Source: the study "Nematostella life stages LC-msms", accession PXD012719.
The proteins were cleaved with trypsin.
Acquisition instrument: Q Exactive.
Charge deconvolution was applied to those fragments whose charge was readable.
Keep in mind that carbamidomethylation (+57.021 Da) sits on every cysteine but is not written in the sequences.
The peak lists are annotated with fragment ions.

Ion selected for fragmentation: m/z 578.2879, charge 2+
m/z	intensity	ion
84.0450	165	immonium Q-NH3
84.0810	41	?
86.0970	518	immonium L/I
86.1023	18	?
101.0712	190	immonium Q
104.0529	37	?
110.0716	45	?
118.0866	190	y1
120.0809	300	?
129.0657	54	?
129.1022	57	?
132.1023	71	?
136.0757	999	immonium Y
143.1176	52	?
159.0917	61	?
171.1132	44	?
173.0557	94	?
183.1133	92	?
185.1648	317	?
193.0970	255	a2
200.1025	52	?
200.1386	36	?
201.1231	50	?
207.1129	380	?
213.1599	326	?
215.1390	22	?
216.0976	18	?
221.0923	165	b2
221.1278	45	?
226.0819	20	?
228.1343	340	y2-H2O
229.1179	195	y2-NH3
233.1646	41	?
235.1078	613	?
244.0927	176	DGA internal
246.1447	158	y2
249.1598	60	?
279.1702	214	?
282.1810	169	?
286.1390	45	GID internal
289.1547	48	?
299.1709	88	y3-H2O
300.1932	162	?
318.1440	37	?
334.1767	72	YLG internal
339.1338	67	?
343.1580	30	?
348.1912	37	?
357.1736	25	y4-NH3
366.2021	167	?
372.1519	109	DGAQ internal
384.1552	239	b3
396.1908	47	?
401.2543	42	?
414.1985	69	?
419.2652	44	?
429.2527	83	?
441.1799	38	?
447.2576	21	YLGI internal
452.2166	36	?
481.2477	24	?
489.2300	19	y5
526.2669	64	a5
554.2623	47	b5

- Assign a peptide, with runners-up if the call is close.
  GYYLGIDGAQV, very high

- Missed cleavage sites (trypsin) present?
  No, none.

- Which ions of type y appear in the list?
  y1, y2 and y5.